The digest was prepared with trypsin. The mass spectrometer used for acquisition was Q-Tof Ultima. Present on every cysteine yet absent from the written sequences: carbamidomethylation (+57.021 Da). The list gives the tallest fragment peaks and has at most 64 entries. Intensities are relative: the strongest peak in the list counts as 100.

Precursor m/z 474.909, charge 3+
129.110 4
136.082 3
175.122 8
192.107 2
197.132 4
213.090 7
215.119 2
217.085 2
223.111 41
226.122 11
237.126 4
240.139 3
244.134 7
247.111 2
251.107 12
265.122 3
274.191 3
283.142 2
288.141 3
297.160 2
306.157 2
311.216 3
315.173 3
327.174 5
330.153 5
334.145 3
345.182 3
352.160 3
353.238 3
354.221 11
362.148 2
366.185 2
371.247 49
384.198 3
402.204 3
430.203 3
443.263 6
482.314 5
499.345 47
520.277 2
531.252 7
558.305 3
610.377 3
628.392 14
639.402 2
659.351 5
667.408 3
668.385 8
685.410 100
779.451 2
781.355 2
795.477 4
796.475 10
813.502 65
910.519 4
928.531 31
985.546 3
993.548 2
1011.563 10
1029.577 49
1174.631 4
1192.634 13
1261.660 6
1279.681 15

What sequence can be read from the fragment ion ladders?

The precursor appears at m/z 474.909 with charge 3+; its neutral mass is 1421.705 Da.

From the C-terminus, the y series, with water plus one proton (19.018) as its origin:
y1 175.122: +156.104 = R
y2 274.191: +99.069 = V
y3 371.247: +97.056 = P
y4 499.345: +128.098 = K
y5 628.392: +129.047 = E
y6 685.410: +57.018 = G
y7 813.502: +128.092 = K
y8 928.531: +115.029 = D
y9 1029.577: +101.046 = T
y10 1192.634: +163.057 = Y
y11 1279.681: +87.047 = S
Gap from the last y ion to MH+: 143.03 = T with the terminal +42.01

Peptide: [+42.0106]-TSYTDKGEKPVR | calculated mass: 1421.715 Da.

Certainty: 0.99
Explained peaks:
y1 175.122
internal PV 197.132
b2-H2O 213.090
internal TD 217.085
internal SY-CO 223.111
internal YT-CO 237.126
internal DK 244.134
internal YT-H2O 247.111
internal SY 251.107
internal YT 265.122
y2 274.191
internal KGE-H2O 297.160
internal KGE 315.173
internal TDK-H2O 327.174
internal SYT-H2O 334.145
internal TDK 345.182
internal SYT 352.160
y3-H2O 353.238
y3-NH3 354.221
y3 371.247
internal TDKG 402.204
internal DKGE 430.203
internal KGEK 443.263
y4-NH3 482.314
y4 499.345
y5-H2O 610.377
y5 628.392
y6-H2O 667.408
y6-NH3 668.385
y6 685.410
y7-H2O 795.477
y7-NH3 796.475
y7 813.502
y8-H2O 910.519
y8 928.531
y9-H2O 1011.563
y9 1029.577
y10-H2O 1174.631
y10 1192.634
y11-H2O 1261.660
y11 1279.681